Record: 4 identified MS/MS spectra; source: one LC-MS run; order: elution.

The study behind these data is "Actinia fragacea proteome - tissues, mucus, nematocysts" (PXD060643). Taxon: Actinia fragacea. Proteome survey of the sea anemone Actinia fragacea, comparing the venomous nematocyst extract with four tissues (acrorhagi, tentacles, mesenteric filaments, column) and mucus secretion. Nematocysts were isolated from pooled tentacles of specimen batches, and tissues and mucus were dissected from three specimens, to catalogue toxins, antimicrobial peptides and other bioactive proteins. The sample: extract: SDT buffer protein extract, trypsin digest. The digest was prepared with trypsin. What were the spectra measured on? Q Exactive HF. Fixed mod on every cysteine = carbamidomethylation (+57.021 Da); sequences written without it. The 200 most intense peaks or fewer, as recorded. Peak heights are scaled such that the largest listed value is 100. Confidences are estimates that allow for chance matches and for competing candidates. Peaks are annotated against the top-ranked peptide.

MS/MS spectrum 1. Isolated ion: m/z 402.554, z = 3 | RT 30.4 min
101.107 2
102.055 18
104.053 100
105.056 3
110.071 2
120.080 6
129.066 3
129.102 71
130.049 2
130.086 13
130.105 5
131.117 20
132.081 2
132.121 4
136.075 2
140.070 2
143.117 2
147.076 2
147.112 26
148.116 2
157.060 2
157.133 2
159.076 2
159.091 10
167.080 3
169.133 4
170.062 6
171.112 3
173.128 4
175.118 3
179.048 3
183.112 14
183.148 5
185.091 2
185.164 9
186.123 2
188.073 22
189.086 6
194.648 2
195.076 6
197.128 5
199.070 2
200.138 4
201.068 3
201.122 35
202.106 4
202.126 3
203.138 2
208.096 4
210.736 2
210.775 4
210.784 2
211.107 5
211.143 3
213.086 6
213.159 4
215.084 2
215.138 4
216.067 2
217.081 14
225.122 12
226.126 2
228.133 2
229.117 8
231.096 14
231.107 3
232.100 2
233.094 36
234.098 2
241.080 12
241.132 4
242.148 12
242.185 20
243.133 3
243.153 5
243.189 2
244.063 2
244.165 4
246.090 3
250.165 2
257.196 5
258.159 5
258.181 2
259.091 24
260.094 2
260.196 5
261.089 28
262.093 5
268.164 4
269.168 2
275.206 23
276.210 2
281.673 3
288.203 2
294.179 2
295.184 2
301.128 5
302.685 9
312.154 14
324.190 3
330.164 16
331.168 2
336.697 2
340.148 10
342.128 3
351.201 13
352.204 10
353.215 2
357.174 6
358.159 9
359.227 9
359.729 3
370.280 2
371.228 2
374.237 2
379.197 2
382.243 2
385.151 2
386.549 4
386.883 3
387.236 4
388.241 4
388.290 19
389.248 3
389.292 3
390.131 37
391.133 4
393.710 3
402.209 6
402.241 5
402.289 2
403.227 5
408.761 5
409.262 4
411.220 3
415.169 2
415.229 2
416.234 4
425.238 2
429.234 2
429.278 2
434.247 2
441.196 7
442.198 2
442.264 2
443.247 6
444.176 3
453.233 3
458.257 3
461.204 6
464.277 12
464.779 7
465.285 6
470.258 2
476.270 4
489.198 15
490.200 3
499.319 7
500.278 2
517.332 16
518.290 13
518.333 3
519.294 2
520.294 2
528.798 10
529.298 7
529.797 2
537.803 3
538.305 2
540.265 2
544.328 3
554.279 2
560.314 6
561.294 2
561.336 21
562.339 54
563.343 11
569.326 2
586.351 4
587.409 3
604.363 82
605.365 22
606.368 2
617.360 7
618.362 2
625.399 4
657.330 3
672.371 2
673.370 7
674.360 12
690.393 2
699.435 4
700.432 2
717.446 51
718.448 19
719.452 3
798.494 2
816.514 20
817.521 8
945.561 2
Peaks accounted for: 147.112 (y1), 275.206 (y2), 388.290 (y3), 194.648 (y3++), 517.332 (y4), 604.363 (y5), 302.685 (y5++), 717.446 (y6), 359.227 (y6++), 816.514 (y7), 408.761 (y7++), 945.561 (y8), 537.803 (y9++), 261.089 (b2), 390.131 (b3), 489.198 (b4), 129.102 (y1-H2O), 130.086 (y1-NH3), 257.196 (y2-H2O), 258.181 (y2-NH3), 370.280 (y3-H2O), 499.319 (y4-H2O), 250.165 (y4-H2O++), 586.351 (y5-H2O), 699.435 (y6-H2O), 464.277 (y8-H2O++), 528.798 (y9-H2O++), 233.094 (a2), 461.204 (a4), 173.128 (internal LS-CO), 183.112 (internal LS-H2O), 185.164 (internal VL-CO), 189.086 (internal SE-CO), 199.070 (internal SE-H2O), 201.122 (internal LS), 211.107 (internal EV-H2O), 213.159 (internal VL), 215.138 (internal EL-CO), 217.081 (internal SE), 225.122 (internal EL-H2O), 229.117 (internal EV), 231.096 (internal EE-CO), 241.080 (internal EE-H2O), 242.185 (internal LK), 243.133 (internal EL), 259.091 (internal EE), 312.154 (internal LSE-H2O), 330.164 (internal LSE), 340.148 (internal EEV-H2O), 353.215 (internal ELK-H2O), 358.159 (internal EEV), 371.228 (internal ELK), 429.234 (internal EVLS), 443.247 (internal LSEL), 458.257 (internal SELK), 101.107 (immonium K), 102.055 (immonium E), 104.053 (immonium M), 105.056 (immonium M 13C), 130.105 (y1-H2O 13C), 148.116 (y1 13C), 202.126 (internal LS 13C), 226.126 (internal EL-H2O 13C), 232.100 (internal EE-CO 13C), 234.098 (a2 13C), 243.189 (internal LK 13C), 260.094 (internal EE 13C), 262.093 (b2 13C), 276.210 (y2 13C), 331.168 (internal LSE 13C), 359.729 (y6++ 13C), 389.292 (y3 13C), 391.133 (b3 13C), 409.262 (y7++ 13C), 464.779 (y8-H2O++ 13C), 490.200 (b4 13C), 518.333 (y4 13C), 529.298 (y9-H2O++ 13C), 529.797 (y9-H2O++ 13C2), 538.305 (y9++ 13C), 605.365 (y5 13C), 606.368 (y5 13C2), 700.432 (y6-H2O 13C), 718.448 (y6 13C), 719.452 (y6 13C2), 817.521 (y7 13C)
Candidate: MEEVLSELKK
Estimated confidence: 99%

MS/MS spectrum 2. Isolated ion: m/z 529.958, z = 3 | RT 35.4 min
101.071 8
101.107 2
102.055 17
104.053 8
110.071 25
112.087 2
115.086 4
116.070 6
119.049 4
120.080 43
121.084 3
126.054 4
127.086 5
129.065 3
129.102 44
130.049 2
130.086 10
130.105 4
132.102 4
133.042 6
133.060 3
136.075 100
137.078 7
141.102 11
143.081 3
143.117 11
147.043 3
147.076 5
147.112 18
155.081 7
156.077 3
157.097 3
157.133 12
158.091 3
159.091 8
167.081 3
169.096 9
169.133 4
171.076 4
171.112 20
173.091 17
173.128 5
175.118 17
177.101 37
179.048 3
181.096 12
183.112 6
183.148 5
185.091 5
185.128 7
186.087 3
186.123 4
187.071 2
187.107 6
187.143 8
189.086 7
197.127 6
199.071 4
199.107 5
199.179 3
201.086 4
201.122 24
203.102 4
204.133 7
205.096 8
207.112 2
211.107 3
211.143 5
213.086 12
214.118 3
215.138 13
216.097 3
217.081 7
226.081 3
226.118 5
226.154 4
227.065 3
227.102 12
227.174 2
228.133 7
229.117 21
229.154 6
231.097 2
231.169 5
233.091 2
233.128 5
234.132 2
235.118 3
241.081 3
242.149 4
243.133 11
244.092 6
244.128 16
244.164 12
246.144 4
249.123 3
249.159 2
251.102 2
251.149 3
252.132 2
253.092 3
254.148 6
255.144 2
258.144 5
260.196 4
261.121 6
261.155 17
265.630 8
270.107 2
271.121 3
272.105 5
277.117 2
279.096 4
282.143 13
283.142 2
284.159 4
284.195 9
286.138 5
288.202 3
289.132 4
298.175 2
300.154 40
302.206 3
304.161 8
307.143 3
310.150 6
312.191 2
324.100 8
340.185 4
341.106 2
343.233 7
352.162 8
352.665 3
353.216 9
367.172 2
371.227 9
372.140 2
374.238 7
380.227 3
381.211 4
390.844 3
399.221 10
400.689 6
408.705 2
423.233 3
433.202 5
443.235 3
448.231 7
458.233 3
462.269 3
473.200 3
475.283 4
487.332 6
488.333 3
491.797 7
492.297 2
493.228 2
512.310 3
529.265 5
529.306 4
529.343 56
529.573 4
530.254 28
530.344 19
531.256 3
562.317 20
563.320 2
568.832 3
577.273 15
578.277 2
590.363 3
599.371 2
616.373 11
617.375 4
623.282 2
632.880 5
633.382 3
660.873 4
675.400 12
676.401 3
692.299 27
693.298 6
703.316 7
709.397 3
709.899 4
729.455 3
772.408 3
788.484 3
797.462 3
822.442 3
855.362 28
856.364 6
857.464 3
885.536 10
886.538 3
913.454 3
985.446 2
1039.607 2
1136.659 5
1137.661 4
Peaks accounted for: 147.112 (y1), 204.133 (y2), 261.155 (y3), 374.238 (y4), 475.283 (y5), 562.317 (y6), 675.400 (y7), 788.484 (y8), 885.536 (y9), 491.797 (y10++), 1039.607 (y11), 1136.659 (y12), 568.832 (y12++), 632.880 (y13++), 324.100 (b2), 703.316 (b6), 352.162 (b6++), 400.689 (b7++), 913.454 (b8), 129.102 (y1-H2O), 130.086 (y1-NH3), 186.123 (y2-H2O), 187.107 (y2-NH3), 244.128 (y3-NH3), 228.133 (internal IGG), 252.132 (internal PGP), 380.227 (internal KPGP), 462.269 (internal PGPPL), 101.107 (immonium K), 133.042 (immonium C(cam)), 136.075 (immonium Y), 130.105 (y1-H2O 13C), 137.078 (immonium Y 13C), 352.665 (b6++ 13C), 492.297 (y10++ 13C), 563.320 (y6 13C), 633.382 (y13++ 13C), 676.401 (y7 13C), 886.538 (y9 13C), 1137.661 (y12 13C)
Candidate: YCKPGPPLISTIGGK
Estimated confidence: 99%

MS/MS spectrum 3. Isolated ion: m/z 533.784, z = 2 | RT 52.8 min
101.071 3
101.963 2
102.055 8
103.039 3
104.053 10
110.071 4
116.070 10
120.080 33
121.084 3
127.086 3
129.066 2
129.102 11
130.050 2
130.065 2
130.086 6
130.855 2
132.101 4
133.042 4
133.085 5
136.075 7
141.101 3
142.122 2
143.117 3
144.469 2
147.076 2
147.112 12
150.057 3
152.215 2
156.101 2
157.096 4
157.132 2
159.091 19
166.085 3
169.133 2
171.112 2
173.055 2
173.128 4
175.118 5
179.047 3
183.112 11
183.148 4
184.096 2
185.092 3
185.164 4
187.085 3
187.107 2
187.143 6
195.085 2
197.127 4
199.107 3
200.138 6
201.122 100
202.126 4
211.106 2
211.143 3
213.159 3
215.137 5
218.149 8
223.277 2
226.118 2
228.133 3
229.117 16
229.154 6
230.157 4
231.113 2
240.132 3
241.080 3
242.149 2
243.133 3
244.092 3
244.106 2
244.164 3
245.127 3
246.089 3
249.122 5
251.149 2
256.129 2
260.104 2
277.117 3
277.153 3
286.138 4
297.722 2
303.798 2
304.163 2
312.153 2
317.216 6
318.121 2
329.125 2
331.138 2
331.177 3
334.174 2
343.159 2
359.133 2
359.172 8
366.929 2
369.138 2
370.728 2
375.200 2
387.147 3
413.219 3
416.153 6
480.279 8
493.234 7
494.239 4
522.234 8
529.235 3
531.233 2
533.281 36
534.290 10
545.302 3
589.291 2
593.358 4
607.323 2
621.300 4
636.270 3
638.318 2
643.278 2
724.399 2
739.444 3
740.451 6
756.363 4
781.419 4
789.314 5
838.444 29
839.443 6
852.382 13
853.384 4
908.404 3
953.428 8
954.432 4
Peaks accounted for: 147.112 (y1), 218.149 (y2), 317.216 (y3), 480.279 (y4), 593.358 (y5), 724.399 (y6), 781.419 (y7), 838.444 (y8), 229.117 (b2), 286.138 (b3), 343.159 (b4), 129.102 (y1-H2O), 130.086 (y1-NH3), 200.138 (y2-H2O), 211.106 (b2-H2O), 201.122 (a2), 228.133 (internal LGG), 246.089 (internal GGM), 334.174 (internal YVA), 359.172 (internal LGGM), 104.053 (immonium M), 136.075 (immonium Y), 202.126 (a2 13C), 839.443 (y8 13C)
Candidate: DLGGMLYVAK
Estimated confidence: 99%

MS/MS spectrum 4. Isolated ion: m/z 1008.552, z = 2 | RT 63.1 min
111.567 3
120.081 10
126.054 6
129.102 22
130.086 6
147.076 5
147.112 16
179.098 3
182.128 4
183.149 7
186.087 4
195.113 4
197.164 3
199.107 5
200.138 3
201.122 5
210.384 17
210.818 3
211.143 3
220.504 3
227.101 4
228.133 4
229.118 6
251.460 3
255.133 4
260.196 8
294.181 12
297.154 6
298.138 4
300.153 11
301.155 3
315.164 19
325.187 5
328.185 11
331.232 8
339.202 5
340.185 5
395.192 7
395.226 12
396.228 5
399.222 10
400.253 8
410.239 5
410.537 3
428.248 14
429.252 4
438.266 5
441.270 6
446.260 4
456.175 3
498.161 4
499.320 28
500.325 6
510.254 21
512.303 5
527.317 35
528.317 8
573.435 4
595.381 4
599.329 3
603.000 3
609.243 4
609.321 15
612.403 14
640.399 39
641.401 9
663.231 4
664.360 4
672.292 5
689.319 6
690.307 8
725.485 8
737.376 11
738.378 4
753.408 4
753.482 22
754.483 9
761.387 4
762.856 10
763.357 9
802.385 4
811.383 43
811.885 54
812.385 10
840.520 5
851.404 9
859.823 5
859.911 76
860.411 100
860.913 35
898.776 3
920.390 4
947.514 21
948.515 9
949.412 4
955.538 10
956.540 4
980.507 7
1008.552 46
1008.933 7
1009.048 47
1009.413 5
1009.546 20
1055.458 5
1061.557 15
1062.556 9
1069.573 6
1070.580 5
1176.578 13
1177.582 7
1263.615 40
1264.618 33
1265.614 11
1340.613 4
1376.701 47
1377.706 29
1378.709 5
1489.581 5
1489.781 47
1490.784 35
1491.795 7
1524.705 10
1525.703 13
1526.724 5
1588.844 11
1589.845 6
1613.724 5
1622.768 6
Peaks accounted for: 147.112 (y1), 294.181 (y2), 395.226 (y3), 510.254 (y4), 609.321 (y5), 737.376 (y6), 947.514 (y8), 1061.557 (y9), 1176.578 (y10), 1263.615 (y11), 1376.701 (y12), 1489.781 (y13), 1588.844 (y14), 200.138 (b2), 315.164 (b3), 428.248 (b4), 527.317 (b5), 640.399 (b6), 753.482 (b7), 840.520 (b8), 955.538 (b9), 1069.573 (b10), 129.102 (y1-H2O), 130.086 (y1-NH3), 182.128 (b2-H2O), 297.154 (b3-H2O), 298.138 (b3-NH3), 410.239 (b4-H2O), 400.253 (a4), 499.320 (a5), 612.403 (a6), 725.485 (a7), 1008.552 (precursor++), 183.149 (internal PL-CO), 201.122 (internal LS), 211.143 (internal PL), 228.133 (internal QV), 229.118 (internal DL), 300.153 (internal ADL), 325.187 (internal NPL), 328.185 (internal DLV), 339.202 (internal PLQ), 399.222 (internal ADLV), 438.266 (internal PLQV), 441.270 (internal DLVI), 120.081 (immonium F), 301.155 (internal ADL 13C), 396.228 (y3 13C), 429.252 (b4 13C), 500.325 (a5 13C), 528.317 (b5 13C), 641.401 (b6 13C), 738.378 (y6 13C), 754.483 (b7 13C), 948.515 (y8 13C), 956.540 (b9 13C), 1009.048 (precursor++ 13C), 1009.546 (precursor++ 13C2), 1062.556 (y9 13C), 1070.580 (b10 13C), 1177.582 (y10 13C), 1264.618 (y11 13C), 1265.614 (y11 13C2), 1377.706 (y12 13C), 1378.709 (y12 13C2), 1490.784 (y13 13C), 1491.795 (y13 13C2), 1589.845 (y14 13C)
Candidate: KADLVILSDNPLQVDTFK
Estimated confidence: 99%